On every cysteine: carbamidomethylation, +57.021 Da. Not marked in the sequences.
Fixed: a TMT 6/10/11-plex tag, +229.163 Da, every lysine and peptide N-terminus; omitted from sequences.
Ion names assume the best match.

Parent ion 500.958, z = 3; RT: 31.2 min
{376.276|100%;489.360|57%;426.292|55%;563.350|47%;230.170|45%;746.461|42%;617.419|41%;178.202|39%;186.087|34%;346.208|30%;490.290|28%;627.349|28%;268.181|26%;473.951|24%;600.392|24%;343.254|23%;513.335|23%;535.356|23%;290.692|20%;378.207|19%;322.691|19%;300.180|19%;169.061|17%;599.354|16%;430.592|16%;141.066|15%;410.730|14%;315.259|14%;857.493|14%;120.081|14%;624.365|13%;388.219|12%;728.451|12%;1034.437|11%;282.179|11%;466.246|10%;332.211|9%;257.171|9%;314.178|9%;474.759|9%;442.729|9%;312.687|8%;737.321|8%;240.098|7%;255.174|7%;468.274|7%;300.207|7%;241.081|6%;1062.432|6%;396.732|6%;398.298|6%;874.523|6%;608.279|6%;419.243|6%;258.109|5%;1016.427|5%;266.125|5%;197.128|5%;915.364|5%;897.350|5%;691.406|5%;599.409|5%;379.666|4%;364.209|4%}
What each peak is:
376.276: y_1
489.360: y_2
617.419: y_3
746.461: y_4
874.523: y_5
343.254: b_1
490.290: b_2
627.349: b_3
314.178: b_3++
378.207: b_4++
442.729: b_5++
599.409: y_3-H2O
600.392: y_3-NH3
728.451: y_4-H2O
857.493: y_5-NH3
426.292: b_2-CH4SO
563.350: b_3-CH4SO
691.406: b_4-CH4SO
315.259: a_1
599.354: a_3
230.170: intact tag
Leading candidate: LM(+15.99)HQEQLK - very high, 99%
Mods: oxidation on M2; Chemical formula: C60[13C]8H115N15[15N]2O18S; Share of listed intensity explained: 53%; Backbone bonds with an ion: 7 of 7; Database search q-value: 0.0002; From protein: 3-hydroxyanthranilate 3,4-dioxygenase (Haao, Q78JT3); Species: Mus musculus; Residues the ladder does not order: none

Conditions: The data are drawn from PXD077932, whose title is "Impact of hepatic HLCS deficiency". The sample analysed here came from Mus musculus. Sample details: run type: fraction series; material: liver; genotype: Hlcs floxed; time: 24 h fasted; tmt mix: eGFP-injected control and iCre-injected Hlcs liver knockout; fraction: 4. Enzyme used for proteolysis: trypsin. Peptides were fragmented with HCD and the spectra were recorded on Orbitrap Fusion Lumos.